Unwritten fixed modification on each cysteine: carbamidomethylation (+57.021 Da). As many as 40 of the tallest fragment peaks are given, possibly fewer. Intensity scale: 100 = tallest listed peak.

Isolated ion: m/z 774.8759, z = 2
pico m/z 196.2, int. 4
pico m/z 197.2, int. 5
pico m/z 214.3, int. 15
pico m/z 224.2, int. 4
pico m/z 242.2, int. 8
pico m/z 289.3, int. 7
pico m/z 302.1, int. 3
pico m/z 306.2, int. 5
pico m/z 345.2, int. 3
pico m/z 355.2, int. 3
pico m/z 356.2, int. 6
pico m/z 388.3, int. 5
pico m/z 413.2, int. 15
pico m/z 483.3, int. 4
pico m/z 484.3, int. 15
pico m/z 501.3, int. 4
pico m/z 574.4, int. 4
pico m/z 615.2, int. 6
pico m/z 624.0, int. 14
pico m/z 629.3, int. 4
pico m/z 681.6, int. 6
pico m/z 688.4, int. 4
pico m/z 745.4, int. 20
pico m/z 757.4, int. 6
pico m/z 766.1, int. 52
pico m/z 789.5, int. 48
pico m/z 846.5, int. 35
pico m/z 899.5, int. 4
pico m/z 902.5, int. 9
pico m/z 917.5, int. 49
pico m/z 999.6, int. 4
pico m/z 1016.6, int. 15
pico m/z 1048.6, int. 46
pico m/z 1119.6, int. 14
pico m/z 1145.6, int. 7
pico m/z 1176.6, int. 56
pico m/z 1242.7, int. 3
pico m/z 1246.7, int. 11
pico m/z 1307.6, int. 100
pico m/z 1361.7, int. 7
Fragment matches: 289.3 = y3 +GGR | 388.3 = y4 +V | 574.4 = y5 +W | 688.4 = y6 +N | 745.4 = y7 +G | 846.5 = y8 +T | 917.5 = y9 +A | 1048.6 = y10 +M | 1119.6 = y11 +A | 1176.6 = y12 +G | 1307.6 = y13 +M | 242.2 = b2 +QI | 501.3 = b5 +MGA | 899.5 = y9-H2O | 224.2 = b2-H2O | 355.2 = b3-H2O | 356.2 = b3-NH3 | 413.2 = b4-NH3 | 483.3 = b5-H2O | 484.3 = b5-NH3 | 615.2 = b6-NH3 | 1242.7 = b12-H2O | 345.2 = a3 | 214.3 = a2 or y2-H2O | 766.1 = precursor-H2O^2
Ranked matches: {"QIMGAMATGNWVGGR": "high"}
Formula: C65H105N21O19S2; Mass error: +2.3 ppm; Intensity explained: 76%; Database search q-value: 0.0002; Measured neutral mass: 1547.737 Da

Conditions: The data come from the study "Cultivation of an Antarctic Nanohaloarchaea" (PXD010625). Sample details: run type: fraction series; organism: Candidatus Nanohaloarchaeum antarcticus with Halorubrum lacusprofundi (enrichment co-culture); material: cells (whole cell protein extract); extract: SDS-PAGE gel slice, in-gel trypsin digest; fraction: gel slice 52-95 kDa. Enzyme used for proteolysis: trypsin. Spectrometer: Orbitrap Fusion Lumos. Fragment masses are of low resolution, good to about 0.5 m/z.